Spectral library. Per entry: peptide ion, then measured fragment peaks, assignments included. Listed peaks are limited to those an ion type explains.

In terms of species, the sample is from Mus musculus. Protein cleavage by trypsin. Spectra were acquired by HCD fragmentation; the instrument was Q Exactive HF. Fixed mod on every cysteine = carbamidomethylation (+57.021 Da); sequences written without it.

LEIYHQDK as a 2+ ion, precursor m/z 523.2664
129.1018/0.95 (y1-H2O), 130.0860/0.45 (y1-NH3), 136.0752/0.88 (imm. Y)
147.1121/0.64 (y1), 215.1382/1.00 (a2), 243.1329/0.69 (b2)
244.0918/0.10 (int. QD), 262.1400/0.23 (y2), 266.1238/0.22 (int. HQ)
301.1276/0.23 (int. YH), 372.1872/0.18 (y3-H2O), 373.1698/0.23 (y3-NH3)
381.1483/0.13 (int. HQD), 390.1964/0.30 (y3), 414.2111/0.21 (int. IYH)
429.1865/0.13 (int. YHQ), 457.7179/0.09 (y7-H2O²⁺), 527.2549/0.50 (y4)
542.2692/0.10 (int. IYHQ), 690.3168/0.43 (y5), 785.3928/0.09 (y6-H2O)
803.4023/0.47 (y6), 932.4438/0.28 (y7)
How sure: 99%

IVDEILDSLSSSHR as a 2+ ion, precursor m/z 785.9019
175.1183/0.66 (y1), 185.1639/0.67 (a2), 213.1586/0.41 (b2)
328.1844/0.39 (b3), 344.1433/0.19 (int. VDE), 358.1603/0.14 (int. DEI)
429.2309/0.15 (a4), 457.2284/0.61 (b4), 573.2727/0.38 (y5)
773.3871/0.41 (y7), 888.4193/0.85 (y8), 1001.4899/1.00 (y9)
1114.5667/0.32 (y10), 1358.6448/0.43 (y12)
How sure: 99%